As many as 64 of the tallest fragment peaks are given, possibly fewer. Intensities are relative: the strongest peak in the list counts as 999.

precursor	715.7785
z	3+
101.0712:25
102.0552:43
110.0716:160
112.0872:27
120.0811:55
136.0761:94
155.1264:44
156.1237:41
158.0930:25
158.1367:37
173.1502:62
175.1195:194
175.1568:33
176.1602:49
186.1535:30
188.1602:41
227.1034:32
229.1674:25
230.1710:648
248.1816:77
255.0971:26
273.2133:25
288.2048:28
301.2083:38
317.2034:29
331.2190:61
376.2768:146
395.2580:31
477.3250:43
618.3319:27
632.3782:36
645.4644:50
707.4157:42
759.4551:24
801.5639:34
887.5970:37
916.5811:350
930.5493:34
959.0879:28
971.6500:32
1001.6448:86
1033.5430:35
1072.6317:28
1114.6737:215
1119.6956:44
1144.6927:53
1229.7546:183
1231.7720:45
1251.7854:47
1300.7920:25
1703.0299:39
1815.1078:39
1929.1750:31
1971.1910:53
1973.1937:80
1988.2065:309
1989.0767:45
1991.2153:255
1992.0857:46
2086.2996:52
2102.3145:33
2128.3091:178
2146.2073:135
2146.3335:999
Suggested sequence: [+229.1629]-TIK[+229.1629]AELDAAEK[+229.1629]LR
Estimated probability: 99%
Close rivals: none
Mods: a TMT 6/10/11-plex tag on the N-terminus, a TMT 6/10/11-plex tag on K3 and a TMT 6/10/11-plex tag on K11 | Elemental formula: C87[13C]12H172N21[15N]3O27 | Precursor error: -0.0 ppm | Share of listed intensity explained: 31% | Bonds covered: 8 of 12 | Protein's organism: Homo sapiens | Neutral mass: 2144.314 Da | Order not fixed by the main ion series: I2-K3, A4-E5, L6-D7, A9-E10
Annotated peaks:
m/z 175.1195: y1
m/z 288.2048: y2
m/z 645.4644: y3
m/z 916.5811: y6
m/z 1144.6927: y8
m/z 1815.1078: y12
m/z 331.2190: b1
m/z 801.5639: b3
m/z 1001.6448: b5
m/z 1229.7546: b7
m/z 1300.7920: b8
m/z 158.0930: y1-NH3
m/z 102.0552: E immonium
m/z 112.0872: R-NH3 immonium
m/z 230.1710: whole tag

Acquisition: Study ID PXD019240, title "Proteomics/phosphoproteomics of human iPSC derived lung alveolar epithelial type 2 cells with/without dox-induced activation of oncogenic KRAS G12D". Sample origin: Homo sapiens. Sample conditions: strain: iPSC line with NKX2-1 GFP and SFTPC tdTomato reporters; material: iPSC-derived alveolar epithelial type 2 cells; genotype: doxycycline-inducible KRAS G12D in AAVS1; extract: whole proteome; tmt mix: doxycycline vs vehicle. The proteins had been digested by trypsin. The instrument used was Q Exactive HF-X. Fragment peaks have been charge-reduced to 1+ wherever their charge could be determined.